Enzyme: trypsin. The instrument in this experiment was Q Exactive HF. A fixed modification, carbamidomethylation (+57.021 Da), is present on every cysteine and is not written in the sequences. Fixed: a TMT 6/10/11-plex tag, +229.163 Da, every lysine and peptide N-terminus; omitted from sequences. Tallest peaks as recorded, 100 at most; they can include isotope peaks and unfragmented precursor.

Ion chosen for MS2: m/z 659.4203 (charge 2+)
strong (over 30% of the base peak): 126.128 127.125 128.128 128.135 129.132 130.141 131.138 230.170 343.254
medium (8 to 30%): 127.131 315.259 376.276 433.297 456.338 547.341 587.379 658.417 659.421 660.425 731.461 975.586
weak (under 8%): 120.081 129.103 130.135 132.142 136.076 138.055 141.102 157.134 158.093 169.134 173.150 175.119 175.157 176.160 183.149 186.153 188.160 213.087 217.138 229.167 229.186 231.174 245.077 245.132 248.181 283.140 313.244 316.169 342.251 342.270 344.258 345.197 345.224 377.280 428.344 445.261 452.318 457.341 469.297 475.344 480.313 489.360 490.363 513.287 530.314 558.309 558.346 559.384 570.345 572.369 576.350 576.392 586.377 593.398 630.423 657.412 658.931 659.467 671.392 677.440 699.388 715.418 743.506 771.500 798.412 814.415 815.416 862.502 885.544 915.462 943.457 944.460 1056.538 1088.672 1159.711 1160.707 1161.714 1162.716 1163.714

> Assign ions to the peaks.
- y1 +K, 376.276
- y2 +G, 433.297
- y3 +N, 547.341
- y5 +AI, 731.461
- y6 +M, 862.502
- y7 +L, 975.586
- b1 +I, 343.254
- b2 +L, 456.338
- b3 +M, 587.379
- b5 +AI, 771.500
- b6 +N, 885.544
- y3-NH3, 530.314
- a1, 315.259
- a2, 428.344
- a3, 559.384
- a5, 743.506
- precursor++, 659.421
- internal LM-CO, 217.138
- internal LM, 245.132
- internal LMA, 316.169
- intact tag, 230.170
- reporter ion, 126.128
- reporter ion, 127.125
- reporter ion, 127.131
- reporter ion, 128.128
- reporter ion, 128.135
- reporter ion, 129.132
- reporter ion, 130.135
- reporter ion, 130.141
- reporter ion, 131.138
- reporter ion isotope, 132.142
- intact tag isotope, 231.174
- b1 isotope, 344.258
- y1 isotope, 377.280
- b2 isotope, 457.341

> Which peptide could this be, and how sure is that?
1. ILMAINGK, probability 0.99